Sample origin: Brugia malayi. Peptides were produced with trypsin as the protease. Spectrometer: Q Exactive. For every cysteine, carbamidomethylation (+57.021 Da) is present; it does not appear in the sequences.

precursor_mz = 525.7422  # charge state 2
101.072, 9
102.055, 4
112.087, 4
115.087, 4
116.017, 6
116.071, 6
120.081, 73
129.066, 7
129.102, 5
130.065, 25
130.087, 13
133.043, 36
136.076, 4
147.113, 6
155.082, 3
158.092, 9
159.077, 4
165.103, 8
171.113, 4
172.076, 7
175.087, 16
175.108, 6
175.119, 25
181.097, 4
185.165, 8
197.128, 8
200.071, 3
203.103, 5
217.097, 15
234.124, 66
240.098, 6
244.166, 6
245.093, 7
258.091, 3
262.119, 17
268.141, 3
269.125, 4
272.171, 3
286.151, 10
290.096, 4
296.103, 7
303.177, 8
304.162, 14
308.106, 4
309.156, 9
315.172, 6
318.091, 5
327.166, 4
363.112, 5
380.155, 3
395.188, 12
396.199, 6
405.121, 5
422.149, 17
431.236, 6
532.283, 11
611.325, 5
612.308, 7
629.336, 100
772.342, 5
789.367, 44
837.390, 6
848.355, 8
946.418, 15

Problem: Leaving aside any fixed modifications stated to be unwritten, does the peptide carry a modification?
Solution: No modifications to list.

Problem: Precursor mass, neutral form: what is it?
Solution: Taking the proton mass 1.00728 off the m/z and then multiplying by 2 gives 1049.470 Da.

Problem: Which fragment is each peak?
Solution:
175.119  y1
303.177  y2
431.236  y3
532.283  y4
629.336  y5
315.172  y5++
789.367  y6
395.188  y6++
262.119  b2
422.149  b3
158.092  y1-NH3
286.151  y2-NH3
611.325  y5-H2O
612.308  y5-NH3
772.342  y6-NH3
245.093  b2-NH3
405.121  b3-NH3
234.124  a2
258.091  int(CP)
308.106  int(FC)
309.156  int(PTQ-H2O)
327.166  int(PTQ)
101.072  imm(Q)
112.087  imm(R-NH3)
120.081  imm(F)
133.043  imm(C(cam))

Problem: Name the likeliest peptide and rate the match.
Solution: NFCPTQQR
Confidence: confident